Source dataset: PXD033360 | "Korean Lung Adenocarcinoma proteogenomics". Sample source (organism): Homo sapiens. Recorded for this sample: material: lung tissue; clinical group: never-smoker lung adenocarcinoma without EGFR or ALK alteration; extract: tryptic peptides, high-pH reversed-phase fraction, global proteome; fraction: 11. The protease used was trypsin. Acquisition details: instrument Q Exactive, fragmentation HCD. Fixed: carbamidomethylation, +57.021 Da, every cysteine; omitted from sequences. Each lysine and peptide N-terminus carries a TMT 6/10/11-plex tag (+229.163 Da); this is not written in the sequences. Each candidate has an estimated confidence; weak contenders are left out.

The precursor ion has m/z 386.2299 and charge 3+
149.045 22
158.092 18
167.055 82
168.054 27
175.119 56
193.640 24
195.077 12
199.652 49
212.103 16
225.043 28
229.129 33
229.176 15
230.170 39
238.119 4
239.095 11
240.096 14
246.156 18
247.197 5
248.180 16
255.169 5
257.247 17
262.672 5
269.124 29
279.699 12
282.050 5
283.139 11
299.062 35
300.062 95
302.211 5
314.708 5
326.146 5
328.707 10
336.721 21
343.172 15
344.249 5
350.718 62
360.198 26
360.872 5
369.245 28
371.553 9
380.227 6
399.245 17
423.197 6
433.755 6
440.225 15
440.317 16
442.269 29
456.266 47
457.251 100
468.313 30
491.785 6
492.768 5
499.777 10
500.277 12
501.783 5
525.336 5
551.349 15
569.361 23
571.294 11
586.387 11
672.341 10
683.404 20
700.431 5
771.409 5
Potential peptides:
1. RVTNPNAR (prob. 99%)
Mods: only the fixed ones | Error: +0.3 ppm | Intensity explained: 48% | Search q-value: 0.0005 | From protein: Large ribosomal subunit protein eL32 (RPL32, P62910) | Organism: Homo sapiens | Neutral mass: 1155.668 Da | Termini: one end was not made by the enzyme
Fragment assignments:
149.045 22 unassigned
158.092 18 y1-17
167.055 82 unassigned
168.054 27 unassigned
175.119 56 y1
193.640 24 b1^2
195.077 12 unassigned
199.652 49 unassigned
212.103 16 internal NP
225.043 28 unassigned
229.129 33 y4^2
229.176 15 unassigned
230.170 39 whole tag
238.119 4 unassigned
239.095 11 unassigned
240.096 14 unassigned
246.156 18 y2
247.197 5 unassigned
248.180 16 unassigned
255.169 5 unassigned
257.247 17 unassigned
262.672 5 unassigned
269.124 29 unassigned
279.699 12 unassigned
282.050 5 unassigned
283.139 11 internal PNA
299.062 35 unassigned
300.062 95 unassigned
302.211 5 unassigned
314.708 5 unassigned
326.146 5 internal NPN
328.707 10 unassigned
336.721 21 unassigned
343.172 15 y3-17
344.249 5 unassigned
350.718 62 b4^2
360.198 26 y3
360.872 5 unassigned
369.245 28 unassigned
371.553 9 unassigned
380.227 6 prec-18^3
399.245 17 b5^2
423.197 6 unassigned
433.755 6 unassigned
440.225 15 y4-17
440.317 16 unassigned
442.269 29 unassigned
456.266 47 b6^2
457.251 100 y4
468.313 30 b2-17
491.785 6 b7^2
492.768 5 unassigned
499.777 10 unassigned
500.277 12 unassigned
501.783 5 unassigned
525.336 5 unassigned
551.349 15 unassigned
569.361 23 b3-17
571.294 11 y5
586.387 11 b3
672.341 10 y6
683.404 20 b4-17
700.431 5 b4
771.409 5 y7